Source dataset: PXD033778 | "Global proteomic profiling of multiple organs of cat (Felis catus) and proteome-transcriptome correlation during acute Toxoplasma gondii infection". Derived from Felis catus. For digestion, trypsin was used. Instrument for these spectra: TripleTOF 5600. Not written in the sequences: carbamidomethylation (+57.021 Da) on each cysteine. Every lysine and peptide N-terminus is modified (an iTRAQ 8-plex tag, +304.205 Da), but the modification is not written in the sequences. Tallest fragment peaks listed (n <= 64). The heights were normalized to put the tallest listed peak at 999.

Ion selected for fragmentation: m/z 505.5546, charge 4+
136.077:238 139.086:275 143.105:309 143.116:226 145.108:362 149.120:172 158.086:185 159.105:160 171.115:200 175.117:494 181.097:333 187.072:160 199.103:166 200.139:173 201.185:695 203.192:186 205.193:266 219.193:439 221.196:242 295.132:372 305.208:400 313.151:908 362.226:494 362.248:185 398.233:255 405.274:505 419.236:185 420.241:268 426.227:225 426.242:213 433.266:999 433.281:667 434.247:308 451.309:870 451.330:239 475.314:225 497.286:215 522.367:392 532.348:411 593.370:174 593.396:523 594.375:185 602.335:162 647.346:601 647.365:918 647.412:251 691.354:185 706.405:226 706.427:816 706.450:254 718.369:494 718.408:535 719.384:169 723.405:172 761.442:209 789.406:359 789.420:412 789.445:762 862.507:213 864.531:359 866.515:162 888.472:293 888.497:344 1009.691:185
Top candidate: GAVDAAVPTNIIAAK
Estimated confidence: 99%
Close rivals: none
Modifications: only the fixed ones
Calculated mass: 2018.1985 Da
Explained intensity: 29%
Backbone bonds with an ion: 9 of 14
Source protein: V-type proton ATPase subunit H (ATP6V1H, A0ABI7XEG8)
Species: Felis catus
Measured neutral mass: 2018.189 Da
Residues whose order the peaks leave open: G1-A2, P8-I12
Annotation: 313.151 int(PTN); 405.274 a2; 433.266 b2; 451.330 y1; 522.367 y2; 532.348 b3; 593.396 y3; 647.365 b4; 718.408 b5; 789.445 b6; 888.497 b7